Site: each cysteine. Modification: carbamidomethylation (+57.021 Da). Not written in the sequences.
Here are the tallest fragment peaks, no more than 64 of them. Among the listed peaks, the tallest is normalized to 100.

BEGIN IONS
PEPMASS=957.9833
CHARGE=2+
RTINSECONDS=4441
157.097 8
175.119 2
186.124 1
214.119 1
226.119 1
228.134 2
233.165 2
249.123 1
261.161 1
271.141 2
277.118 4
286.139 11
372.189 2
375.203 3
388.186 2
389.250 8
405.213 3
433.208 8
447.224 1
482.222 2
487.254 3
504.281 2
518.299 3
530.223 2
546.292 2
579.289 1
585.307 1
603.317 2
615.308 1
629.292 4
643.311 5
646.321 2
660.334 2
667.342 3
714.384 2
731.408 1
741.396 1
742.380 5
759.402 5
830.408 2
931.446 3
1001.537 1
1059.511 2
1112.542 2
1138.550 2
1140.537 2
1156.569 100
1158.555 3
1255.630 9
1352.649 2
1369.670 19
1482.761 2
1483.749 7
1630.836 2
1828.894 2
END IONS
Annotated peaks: b2+ = 157.097, y1+ = 175.119, internal-NV-CO = 186.124, internal-NV = 214.119, internal-PQ = 226.119, internal-IN = 228.134, internal-FI-CO = 233.165, internal-EF-CO = 249.123, internal-FI = 261.161, internal-EF = 277.118, b3+ = 286.139, internal-FIN = 375.203, y3+ = 389.250, a4+ = 405.213, b4+ = 433.208, y4-NH3+ = 487.254, y4+ = 504.281, a5+ = 518.299, b5+ = 546.292, b6-NH3+ = 643.311, b6+ = 660.334, y5+ = 667.342, a7+ = 731.408, b7-H2O+ = 741.396, b7-NH3+ = 742.380, b7+ = 759.402, y6+ = 830.408, y7+ = 931.446, y8+ = 1059.511, y9-H2O+ = 1138.550, y9+ = 1156.569, y10+ = 1255.630, y11-NH3+ = 1352.649, y11+ = 1369.670, y12+ = 1482.761
Rank 1: GVEFINVPQTYYDTIR
How sure: high
Lower-ranked matches: none in contention
Molecular formula: C88H131N21O27 | Theoretical neutral mass: 1913.9523 Da | Precursor mass error: -0.1 ppm | Intensity explained: 84% | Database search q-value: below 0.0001 | Neutral mass: 1913.952 Da

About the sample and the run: Organism: Sordaria macrospora. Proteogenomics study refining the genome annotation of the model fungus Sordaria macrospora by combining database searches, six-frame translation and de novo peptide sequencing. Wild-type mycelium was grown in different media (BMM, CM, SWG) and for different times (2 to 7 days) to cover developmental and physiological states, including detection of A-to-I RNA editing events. Recorded for this sample: strain: R19027 (wild type); genotype: wild type; genome: PRJNA391581; material: mycelium; time: 7 days; medium: BMM liquid medium; method: trypsin digestion, pH 8. Proteolysis: trypsin.